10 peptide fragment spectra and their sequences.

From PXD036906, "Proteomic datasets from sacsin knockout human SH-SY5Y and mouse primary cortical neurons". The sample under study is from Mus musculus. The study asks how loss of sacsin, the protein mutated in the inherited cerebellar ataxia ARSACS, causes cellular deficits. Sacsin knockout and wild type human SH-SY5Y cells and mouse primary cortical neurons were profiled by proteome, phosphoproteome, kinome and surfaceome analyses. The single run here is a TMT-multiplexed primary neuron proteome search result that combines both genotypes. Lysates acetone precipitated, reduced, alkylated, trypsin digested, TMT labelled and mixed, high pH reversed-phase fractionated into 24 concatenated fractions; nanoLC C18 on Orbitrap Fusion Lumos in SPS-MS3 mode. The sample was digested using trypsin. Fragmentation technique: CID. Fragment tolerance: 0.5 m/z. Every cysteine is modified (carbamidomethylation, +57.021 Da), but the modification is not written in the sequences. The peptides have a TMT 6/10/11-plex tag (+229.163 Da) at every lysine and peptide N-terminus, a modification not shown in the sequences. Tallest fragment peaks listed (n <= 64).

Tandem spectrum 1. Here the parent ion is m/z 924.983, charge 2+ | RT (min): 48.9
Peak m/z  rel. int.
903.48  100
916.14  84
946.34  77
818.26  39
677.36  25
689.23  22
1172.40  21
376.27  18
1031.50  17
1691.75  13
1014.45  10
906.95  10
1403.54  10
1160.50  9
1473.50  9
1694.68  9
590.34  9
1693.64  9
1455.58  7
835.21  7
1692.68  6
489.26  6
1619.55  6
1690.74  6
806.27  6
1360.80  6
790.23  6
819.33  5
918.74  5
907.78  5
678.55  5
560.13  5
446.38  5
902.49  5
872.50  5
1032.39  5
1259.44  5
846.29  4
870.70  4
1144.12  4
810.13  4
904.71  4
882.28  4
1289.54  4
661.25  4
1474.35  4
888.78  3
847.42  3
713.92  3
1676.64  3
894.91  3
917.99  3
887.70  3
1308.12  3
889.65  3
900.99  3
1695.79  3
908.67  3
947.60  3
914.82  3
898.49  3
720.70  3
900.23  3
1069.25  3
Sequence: SENEEQPESTLK
Confidence: confident, 99%
Alternative assignments: none in contention
Identified fragments: y1 (376.27); y2 (489.26); b3 (560.13); y3 (590.34); a4 (661.25); y4 (677.36); y4 iso1 (678.55); b4 (689.23); a5 (790.23); y5 (806.27); b5 (818.26); b5 iso1 (819.33); y6 (903.48); precursor-H2O++ (916.14); b6 (946.34); y7-NH3 (1014.45); y7 (1031.50); y7 iso1 (1032.39); y8 (1160.50); b8 (1172.40); b9 (1259.44); y9 (1289.54); y10 (1403.54); b11-H2O (1455.58); b11 (1473.50); b11 iso1 (1474.35)

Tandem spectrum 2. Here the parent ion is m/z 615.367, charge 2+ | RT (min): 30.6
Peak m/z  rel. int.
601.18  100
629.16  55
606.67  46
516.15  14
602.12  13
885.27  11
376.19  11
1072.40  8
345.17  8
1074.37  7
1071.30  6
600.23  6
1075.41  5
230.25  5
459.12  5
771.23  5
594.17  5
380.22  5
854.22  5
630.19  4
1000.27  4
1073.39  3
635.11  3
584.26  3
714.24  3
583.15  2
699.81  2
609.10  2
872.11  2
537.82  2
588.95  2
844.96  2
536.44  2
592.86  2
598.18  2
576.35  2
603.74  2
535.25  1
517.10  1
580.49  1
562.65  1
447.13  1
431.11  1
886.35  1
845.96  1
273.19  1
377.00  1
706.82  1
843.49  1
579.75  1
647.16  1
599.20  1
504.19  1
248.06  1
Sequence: DNGIPQK
Confidence: confident, 99%
Alternative assignments: none in contention
Identified fragments: b1 (345.17); y1 (376.19); y1 iso1 (377.00); b2 (459.12); b3 (516.15); b3 iso1 (517.10); y3-H2O (583.15); y3-NH3 (584.26); y3 (601.18); y3 iso1 (602.12); b4 (629.16); b4 iso1 (630.19); y4 (714.24); y5 (771.23); b6 (854.22); y6 (885.27); y6 iso1 (886.35)

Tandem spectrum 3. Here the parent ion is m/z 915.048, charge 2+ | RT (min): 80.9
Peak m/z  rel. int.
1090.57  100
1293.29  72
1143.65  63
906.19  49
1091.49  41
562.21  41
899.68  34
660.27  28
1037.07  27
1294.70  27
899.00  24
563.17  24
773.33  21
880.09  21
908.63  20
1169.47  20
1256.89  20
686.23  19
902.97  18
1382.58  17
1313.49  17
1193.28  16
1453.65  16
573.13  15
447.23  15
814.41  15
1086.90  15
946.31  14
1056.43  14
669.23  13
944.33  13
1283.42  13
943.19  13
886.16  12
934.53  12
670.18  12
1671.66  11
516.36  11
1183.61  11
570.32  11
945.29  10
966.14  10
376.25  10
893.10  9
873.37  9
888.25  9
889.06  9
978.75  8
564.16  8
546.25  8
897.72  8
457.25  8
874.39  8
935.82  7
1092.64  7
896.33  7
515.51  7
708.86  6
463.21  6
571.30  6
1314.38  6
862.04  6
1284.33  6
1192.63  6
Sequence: SAQGIQELLNVAK
Confidence: confident, 99%
Alternative assignments: none in contention
Identified fragments: y1 (376.25); y2 (447.23); y3 (546.25); b4 (573.13); y4 (660.27); b5-NH3 (669.23); b5 (686.23); y5 (773.33); b6 (814.41); precursor-H2O++ (906.19); b8 (1056.43); y8 (1143.65); b9 (1169.47); b10 (1283.42); b10 iso1 (1284.33); b11 (1382.58); b12 (1453.65)

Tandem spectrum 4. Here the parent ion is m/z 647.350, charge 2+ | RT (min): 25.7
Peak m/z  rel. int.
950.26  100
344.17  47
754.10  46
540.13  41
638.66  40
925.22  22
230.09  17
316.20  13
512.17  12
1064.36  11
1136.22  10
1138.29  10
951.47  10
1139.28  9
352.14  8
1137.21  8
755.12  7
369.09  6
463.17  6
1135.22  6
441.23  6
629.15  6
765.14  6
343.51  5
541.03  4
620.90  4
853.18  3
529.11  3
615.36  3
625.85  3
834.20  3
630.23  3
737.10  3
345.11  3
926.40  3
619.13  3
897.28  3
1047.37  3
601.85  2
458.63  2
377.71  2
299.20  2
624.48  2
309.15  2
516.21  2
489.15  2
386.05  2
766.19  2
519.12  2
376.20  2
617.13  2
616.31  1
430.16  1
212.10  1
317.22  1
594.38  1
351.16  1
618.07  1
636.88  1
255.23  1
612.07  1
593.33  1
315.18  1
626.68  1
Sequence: NPVPQCPPR
Confidence: confident, 99%
Alternative assignments: none in contention
Identified fragments: a1 (316.20); b1 (344.17); y3-NH3 (352.14); y3 (369.09); y6++ (377.71); b2 (441.23); a3 (512.17); y4 (529.11); b3 (540.13); b3 iso1 (541.03); b4-H2O (619.13); y6-NH3 (737.10); y6 (754.10); y6 iso1 (755.12); b5 (765.14); b5 iso1 (766.19); y7 (853.18); a6 (897.28); b6 (925.22); b6 iso1 (926.40); y8 (950.26)

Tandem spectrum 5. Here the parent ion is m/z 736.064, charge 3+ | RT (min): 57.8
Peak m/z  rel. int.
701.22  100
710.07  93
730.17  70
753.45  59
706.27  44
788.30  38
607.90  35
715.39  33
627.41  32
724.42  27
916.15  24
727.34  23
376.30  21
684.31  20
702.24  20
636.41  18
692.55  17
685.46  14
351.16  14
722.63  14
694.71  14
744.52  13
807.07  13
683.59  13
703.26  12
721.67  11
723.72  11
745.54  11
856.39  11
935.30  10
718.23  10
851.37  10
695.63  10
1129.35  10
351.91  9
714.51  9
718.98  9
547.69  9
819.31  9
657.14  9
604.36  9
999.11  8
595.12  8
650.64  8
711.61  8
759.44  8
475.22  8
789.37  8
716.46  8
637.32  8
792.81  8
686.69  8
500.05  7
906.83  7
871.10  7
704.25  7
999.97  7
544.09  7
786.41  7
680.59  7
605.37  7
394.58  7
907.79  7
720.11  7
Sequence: NSGPVSEVNTGFSPEVK
Confidence: confident, 99%
Alternative assignments: none in contention
Identified fragments: y4++ (351.16); y1 (376.30); y5++ (394.58); y2 (475.22); y8++ (547.69); y3 or y9++ (604.36); b10++ (607.90); b11-H2O++ (627.41); b11++ (636.41); b5 (684.31); y4 (701.22); y4 iso1 (702.24); b12++ (710.07); y11++ (718.23); precursor-H2O+++ (730.17); b13-H2O++ (744.52); b13++ (753.45); y5 (788.30); y5 iso1 (789.37); b14-H2O++ (792.81); b16-H2O++ (906.83); b16++ (916.15); y6 (935.30)

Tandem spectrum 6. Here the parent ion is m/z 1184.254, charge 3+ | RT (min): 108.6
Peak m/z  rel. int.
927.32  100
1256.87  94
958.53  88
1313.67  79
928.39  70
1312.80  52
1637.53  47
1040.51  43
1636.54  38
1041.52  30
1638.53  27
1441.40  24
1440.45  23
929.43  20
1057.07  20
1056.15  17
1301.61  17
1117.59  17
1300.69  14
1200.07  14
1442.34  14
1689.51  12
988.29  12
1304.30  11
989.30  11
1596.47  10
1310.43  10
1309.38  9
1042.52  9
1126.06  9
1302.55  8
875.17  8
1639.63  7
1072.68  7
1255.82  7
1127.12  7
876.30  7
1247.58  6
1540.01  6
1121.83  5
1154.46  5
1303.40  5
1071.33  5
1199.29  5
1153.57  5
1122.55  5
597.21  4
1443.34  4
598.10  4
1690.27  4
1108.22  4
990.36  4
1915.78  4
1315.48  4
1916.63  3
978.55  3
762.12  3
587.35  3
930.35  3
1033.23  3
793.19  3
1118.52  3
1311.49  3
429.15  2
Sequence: QTSSSEESDEMPVPDSESVFIIPGSVLLWR
Confidence: fairly confident, 90%
Alternative assignments: none in contention
Identified fragments: y4 (587.35); y8 (927.32); y8 iso1 (928.39); y9 (1040.51); y9 iso1 (1041.52); y19++ (1056.15); b19++ (1126.06); y10 (1153.57); y11 (1300.69); b10 (1309.38); b22++ (1312.80); b11 (1440.45); b11 iso1 (1441.40); b13 (1636.54); b13 iso1 (1637.53)

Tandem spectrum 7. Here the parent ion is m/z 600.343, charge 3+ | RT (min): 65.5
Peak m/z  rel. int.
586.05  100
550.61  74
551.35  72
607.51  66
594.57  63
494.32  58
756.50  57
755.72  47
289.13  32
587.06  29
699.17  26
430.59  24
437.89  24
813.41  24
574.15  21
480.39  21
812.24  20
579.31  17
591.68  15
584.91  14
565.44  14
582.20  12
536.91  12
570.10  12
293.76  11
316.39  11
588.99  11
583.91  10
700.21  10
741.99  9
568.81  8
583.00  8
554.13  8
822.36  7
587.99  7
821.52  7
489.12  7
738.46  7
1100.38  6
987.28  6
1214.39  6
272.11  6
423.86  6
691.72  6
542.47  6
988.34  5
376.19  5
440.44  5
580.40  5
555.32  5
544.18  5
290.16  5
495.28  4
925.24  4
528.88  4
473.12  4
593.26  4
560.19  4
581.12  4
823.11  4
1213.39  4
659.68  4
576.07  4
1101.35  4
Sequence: RAGVTCIILPAENR
Confidence: confident, 99%
Alternative assignments: none in contention
Identified fragments: y2 (289.13); y5++ (293.76); b6++ (437.89); y4 (489.12); b7++ (494.32); b8++ (550.61); y5 (586.05); y5 iso1 (587.06); precursor-H2O+++ (594.57); b9++ (607.51); y6 (699.17); y6 iso1 (700.21); b12++ (755.72); y7 (812.24); b13++ (813.41); y8 (925.24); b7 (987.28); b8 (1100.38); b8 iso1 (1101.35); b9 (1213.39)

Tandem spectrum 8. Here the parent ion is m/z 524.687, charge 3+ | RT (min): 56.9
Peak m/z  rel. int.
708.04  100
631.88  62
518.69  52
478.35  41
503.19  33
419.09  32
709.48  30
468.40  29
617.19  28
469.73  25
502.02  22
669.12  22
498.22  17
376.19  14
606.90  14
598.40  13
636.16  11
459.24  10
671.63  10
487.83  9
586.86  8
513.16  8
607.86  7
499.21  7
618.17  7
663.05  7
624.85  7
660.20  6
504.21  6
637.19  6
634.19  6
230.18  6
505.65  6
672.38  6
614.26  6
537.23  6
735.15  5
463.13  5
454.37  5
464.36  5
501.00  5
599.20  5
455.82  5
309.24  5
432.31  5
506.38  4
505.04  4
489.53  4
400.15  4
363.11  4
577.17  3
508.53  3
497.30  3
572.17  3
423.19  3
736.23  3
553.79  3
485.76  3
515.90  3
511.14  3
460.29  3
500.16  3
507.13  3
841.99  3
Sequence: GLVVKPGSK
Confidence: confident, 99%
Alternative assignments: none in contention
Identified fragments: y4++ (309.24); y1 (376.19); b2 (400.15); y2 (463.13); b5-NH3++ or b5-H2O++ (469.73); b5++ (478.35); y5++ (487.83); y3-NH3 (503.19); y3-NH3 iso1 (504.21); precursor-H2O+++ (518.69); y7++ (586.86); b4 (598.40); b4 iso1 (599.20); y4 (617.19); y4 iso1 (618.17)

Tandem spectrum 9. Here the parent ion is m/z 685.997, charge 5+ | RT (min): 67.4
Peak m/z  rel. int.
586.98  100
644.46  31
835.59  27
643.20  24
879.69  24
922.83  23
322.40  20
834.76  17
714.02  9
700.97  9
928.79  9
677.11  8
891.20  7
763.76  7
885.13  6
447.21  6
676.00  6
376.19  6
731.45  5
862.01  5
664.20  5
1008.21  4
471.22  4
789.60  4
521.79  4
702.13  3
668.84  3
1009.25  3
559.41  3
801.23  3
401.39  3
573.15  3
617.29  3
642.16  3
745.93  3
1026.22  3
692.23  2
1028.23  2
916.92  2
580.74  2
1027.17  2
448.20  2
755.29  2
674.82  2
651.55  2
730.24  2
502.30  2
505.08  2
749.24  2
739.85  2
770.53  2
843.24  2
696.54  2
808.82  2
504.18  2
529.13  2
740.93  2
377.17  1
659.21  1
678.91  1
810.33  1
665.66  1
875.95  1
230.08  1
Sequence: STNVAVDSGGGLLKPTVASQNQSLPVAK
Confidence: confident, 99%
Alternative assignments: none in contention
Identified fragments: y4++ (322.40); y1 (376.19); y1 iso1 (377.17); y2 (447.21); y2 iso1 (448.20); y4 (643.20); b12++ (644.46); b13++ (700.97); y16+++ (714.02); y14++ (834.76); b14++ (879.69); b17++ (1028.23)

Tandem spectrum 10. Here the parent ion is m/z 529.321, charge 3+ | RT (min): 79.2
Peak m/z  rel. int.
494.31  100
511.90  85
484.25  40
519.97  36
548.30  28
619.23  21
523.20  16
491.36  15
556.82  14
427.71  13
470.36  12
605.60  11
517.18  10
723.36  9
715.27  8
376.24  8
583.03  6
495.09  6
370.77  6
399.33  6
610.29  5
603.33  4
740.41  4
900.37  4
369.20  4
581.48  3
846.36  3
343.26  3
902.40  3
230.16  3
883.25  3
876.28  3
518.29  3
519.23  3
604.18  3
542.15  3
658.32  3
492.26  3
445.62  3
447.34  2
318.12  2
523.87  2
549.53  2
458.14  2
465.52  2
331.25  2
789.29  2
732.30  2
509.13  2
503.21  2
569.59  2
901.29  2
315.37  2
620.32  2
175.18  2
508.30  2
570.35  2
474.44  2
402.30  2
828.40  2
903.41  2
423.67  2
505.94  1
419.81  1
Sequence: LFIHGGLAGDK
Confidence: confident, 99%
Alternative assignments: none in contention
Identified fragments: b1 (343.26); y1 (376.24); b5++ (399.33); b6++ (427.71); b7++ (484.25); y2 (491.36); b8++ (519.97); precursor-H2O+++ (523.20); y3 (548.30); b3 (603.33); b10++ (605.60); y4 (619.23); y4 iso1 (620.32); b4-NH3 (723.36); b4 (740.41); y7 (846.36)